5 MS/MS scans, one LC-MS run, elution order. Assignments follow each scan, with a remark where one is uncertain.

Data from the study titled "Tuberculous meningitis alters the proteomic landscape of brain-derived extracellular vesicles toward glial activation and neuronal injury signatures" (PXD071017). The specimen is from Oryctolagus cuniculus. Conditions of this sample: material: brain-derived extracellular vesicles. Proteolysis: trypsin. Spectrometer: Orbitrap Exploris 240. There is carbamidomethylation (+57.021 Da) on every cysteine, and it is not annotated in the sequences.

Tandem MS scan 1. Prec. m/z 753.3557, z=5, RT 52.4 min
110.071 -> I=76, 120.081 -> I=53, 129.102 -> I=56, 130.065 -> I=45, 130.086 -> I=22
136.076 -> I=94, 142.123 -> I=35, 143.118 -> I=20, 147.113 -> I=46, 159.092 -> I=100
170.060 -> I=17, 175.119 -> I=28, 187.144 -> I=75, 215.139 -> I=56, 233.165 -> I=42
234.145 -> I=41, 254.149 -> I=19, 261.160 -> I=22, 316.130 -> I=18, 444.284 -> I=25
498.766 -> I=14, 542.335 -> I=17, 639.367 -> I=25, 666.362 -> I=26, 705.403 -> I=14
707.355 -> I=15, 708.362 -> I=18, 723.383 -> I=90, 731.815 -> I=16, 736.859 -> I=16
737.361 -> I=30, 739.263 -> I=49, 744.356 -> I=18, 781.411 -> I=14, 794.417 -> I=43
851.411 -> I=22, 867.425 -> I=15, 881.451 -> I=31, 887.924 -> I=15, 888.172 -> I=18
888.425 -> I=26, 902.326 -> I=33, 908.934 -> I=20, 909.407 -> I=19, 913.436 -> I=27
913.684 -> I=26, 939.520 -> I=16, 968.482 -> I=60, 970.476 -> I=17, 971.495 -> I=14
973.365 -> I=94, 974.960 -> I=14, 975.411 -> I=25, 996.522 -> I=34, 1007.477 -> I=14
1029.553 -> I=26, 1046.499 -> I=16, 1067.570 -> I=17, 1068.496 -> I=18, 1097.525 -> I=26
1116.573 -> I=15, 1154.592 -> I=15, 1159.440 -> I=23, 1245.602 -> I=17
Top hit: ITGLTEGLHGFHVHQFGDN(+0.98)TQGCTSAGPHFNPLSK
Assignment confidence: likely, 80%
Other contenders: something else [long shot, 20%]
Peaks accounted for: immonium H 110.07, immonium F 120.08, y1-H2O 129.10, y1-NH3 130.09, y1 147.11, a2 187.14, b2 215.14, y2 234.15, b3-H2O 254.15, y4 444.28, y9++ 498.77, y6 705.40, y14++ 736.86, y16++ 851.41, y17++ 908.93, y8 939.52, y9 996.52, y10 1067.57, y20++ 1068.50, y11 1154.59

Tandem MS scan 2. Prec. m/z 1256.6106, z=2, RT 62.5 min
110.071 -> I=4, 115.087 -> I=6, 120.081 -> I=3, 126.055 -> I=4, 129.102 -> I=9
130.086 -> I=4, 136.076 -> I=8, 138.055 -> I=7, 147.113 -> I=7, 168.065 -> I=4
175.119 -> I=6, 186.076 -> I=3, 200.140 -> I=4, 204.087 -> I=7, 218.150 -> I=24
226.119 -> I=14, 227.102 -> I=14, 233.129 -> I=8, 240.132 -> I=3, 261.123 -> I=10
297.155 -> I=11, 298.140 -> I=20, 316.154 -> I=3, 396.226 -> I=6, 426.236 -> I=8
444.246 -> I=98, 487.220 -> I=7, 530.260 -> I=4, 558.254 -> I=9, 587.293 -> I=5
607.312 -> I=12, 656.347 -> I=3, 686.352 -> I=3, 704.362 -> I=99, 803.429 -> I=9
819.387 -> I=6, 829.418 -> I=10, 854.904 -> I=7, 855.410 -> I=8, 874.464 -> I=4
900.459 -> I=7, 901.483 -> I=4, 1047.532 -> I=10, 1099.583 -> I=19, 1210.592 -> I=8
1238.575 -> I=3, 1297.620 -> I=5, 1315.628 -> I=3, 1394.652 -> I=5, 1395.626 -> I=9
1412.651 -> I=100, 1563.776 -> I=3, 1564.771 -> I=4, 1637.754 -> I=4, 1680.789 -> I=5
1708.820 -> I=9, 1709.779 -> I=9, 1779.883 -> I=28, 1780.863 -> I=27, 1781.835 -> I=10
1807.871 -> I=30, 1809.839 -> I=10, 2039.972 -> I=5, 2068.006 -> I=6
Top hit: RGPFELEAFYSDPQAVPYPEAK isolated at M+1
Assignment confidence: near certain, 99%
Peaks accounted for: immonium F 120.08, y1-H2O 129.10, y1-NH3 130.09, immonium Y 136.08, y1 147.11, y2-H2O 200.14, y2 218.15, internal PQ 226.12, internal PE 227.10, internal PY-CO 233.13, internal PY 261.12, internal PQA 297.16, internal PEA 298.14, internal PQAV 396.23, y4-H2O 426.24, y4 444.25, internal PYPE 487.22, internal PYPEA 558.25, b5 587.29, y5 607.31, y6-H2O 686.35, y6 704.36, y7 803.43, b14++ 819.39, b7 829.42, b15++ 854.90, b15++ M+1 855.41, y8 874.46, b8 900.46, b9 1047.53, y10 1099.58, b10 1210.59, b11 1297.62, b12-H2O 1394.65, b12-NH3 1395.63, b12 1412.65, b14 1637.75, b15 1708.82, a16 1779.88, b16 1807.87, b18 2068.01

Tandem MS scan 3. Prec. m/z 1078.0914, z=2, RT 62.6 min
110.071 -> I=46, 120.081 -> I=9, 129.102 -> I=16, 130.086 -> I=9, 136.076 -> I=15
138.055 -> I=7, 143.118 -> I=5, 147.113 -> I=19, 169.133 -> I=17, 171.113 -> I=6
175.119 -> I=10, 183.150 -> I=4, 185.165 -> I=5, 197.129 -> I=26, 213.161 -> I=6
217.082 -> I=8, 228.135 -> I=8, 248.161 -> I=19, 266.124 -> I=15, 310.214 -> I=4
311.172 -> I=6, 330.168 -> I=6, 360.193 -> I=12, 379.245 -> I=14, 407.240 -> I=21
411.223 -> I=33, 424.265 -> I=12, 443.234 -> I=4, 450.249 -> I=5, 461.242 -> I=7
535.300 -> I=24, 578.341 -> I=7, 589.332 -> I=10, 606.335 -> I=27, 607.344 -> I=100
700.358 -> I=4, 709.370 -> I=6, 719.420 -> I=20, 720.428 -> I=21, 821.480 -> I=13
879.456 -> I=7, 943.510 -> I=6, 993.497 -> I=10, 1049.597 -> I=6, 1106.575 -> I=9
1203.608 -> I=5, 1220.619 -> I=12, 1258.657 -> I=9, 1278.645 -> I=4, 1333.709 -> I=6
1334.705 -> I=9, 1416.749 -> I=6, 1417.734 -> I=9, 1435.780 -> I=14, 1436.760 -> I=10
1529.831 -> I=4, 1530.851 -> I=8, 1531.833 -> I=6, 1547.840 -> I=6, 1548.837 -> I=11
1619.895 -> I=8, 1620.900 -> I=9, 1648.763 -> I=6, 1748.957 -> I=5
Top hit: GLVHQAICNLNITLPVYTK isolated at M+1
Assignment confidence: near certain, 99%
Peaks accounted for: immonium H 110.07, y1-H2O 129.10, y1-NH3 130.09, immonium Y 136.08, a2 143.12, y1 147.11, internal PV-CO 169.13, b2 171.11, internal LV-CO 185.17, internal PV 197.13, internal LV 213.16, internal NL 228.14, y2 248.16, internal HQ 266.12, internal LPV 310.21, internal PVY 360.19, a4 379.25, b4 407.24, y3 411.22, internal HQAI 450.25, internal PVYT 461.24, b5 535.30, a6 578.34, y5-H2O 589.33, b6 606.34, y5 607.34, b13-NH3++ 709.37, b7 719.42, y6 720.43, y7 821.48, b8 879.46, b9 993.50, b10 1106.58, b11-NH3 1203.61, b11 1220.62, b12 1333.71, b12 M+1 1334.71, b13-H2O 1416.75, b13-NH3 1417.73, y12 1435.78, b14-H2O 1529.83, y13-H2O 1530.85, y13-NH3 1531.83, b14 1547.84, y13 1548.84, y14 1619.90, y14 M+1 1620.90

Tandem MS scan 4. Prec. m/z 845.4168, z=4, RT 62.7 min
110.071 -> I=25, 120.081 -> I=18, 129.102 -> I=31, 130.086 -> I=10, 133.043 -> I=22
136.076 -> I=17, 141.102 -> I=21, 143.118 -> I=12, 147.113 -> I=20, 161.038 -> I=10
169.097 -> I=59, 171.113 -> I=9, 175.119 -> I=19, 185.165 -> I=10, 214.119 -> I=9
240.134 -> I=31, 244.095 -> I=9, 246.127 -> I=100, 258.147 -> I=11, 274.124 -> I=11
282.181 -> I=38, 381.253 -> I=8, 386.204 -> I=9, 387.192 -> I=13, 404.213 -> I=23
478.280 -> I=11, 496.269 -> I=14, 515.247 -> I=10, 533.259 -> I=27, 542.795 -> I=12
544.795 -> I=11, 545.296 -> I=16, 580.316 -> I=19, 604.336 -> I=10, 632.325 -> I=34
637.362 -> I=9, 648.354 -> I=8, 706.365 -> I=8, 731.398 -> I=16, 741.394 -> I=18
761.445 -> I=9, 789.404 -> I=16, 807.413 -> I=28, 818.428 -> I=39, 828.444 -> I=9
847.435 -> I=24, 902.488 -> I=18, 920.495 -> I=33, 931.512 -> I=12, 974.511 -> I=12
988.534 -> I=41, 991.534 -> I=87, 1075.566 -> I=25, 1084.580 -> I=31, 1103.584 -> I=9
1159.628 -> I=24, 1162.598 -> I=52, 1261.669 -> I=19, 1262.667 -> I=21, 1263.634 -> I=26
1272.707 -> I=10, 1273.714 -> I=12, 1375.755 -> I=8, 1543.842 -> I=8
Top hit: CIGGVIFFHETLYQKDDN(+0.98)GVPFVHTIQDK
Assignment confidence: toss-up, 50%
Other contenders: something else [toss-up, 50%]
Peaks accounted for: immonium H 110.07, immonium F 120.08, y1-H2O 129.10, y1-NH3 130.09, a1 133.04, immonium Y 136.08, y1 147.11, internal GGV 214.12, a2 246.13, b2 274.12, y9++ 542.80, y5 604.34, y6 741.39, y9 1084.58

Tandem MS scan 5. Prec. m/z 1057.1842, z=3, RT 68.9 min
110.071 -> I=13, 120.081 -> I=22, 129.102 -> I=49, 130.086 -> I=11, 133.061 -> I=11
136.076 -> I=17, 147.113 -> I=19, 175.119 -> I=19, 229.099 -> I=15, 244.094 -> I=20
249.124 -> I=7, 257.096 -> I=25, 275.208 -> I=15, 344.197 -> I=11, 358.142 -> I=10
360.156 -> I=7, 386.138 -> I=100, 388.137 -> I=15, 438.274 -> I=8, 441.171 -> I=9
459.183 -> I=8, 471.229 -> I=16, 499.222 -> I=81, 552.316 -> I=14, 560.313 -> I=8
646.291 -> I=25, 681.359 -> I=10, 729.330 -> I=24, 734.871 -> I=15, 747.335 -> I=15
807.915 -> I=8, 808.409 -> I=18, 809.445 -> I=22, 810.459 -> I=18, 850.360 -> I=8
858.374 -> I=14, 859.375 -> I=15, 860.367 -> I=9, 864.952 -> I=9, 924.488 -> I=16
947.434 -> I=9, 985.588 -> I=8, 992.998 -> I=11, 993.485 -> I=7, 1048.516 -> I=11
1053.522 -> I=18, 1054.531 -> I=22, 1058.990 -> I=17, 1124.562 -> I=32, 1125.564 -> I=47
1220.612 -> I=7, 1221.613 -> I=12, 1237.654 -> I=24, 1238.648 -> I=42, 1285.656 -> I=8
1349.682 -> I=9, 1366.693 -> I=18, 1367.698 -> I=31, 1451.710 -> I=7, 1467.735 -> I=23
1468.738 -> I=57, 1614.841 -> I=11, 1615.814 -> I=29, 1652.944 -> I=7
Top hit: DQNTVETLQRMHTTFEHDIQALGTQVR isolated at M+1
Assignment confidence: toss-up, 50%
Other contenders: DQNTVETLQ(+0.98)RMHTTFEHDIQALGTQVR [long shot, 10%]; DQNTVETLQRMHTTFEHDIQ(+0.98)ALGTQVR [long shot, 10%]; something else [long shot, 30%]
Peaks accounted for for the leading candidate: immonium H 110.07, immonium F 120.08, y1 175.12, b2 244.09, b3 358.14, b4-H2O 441.17, b4 459.18, y5 560.31, y14++ 807.92, y9 985.59, y19-H2O++ 1125.56, y11 1237.65, y11 M+1 1238.65, y12-NH3 1349.68, y12 1366.69, y12 M+1 1367.70, y14 1614.84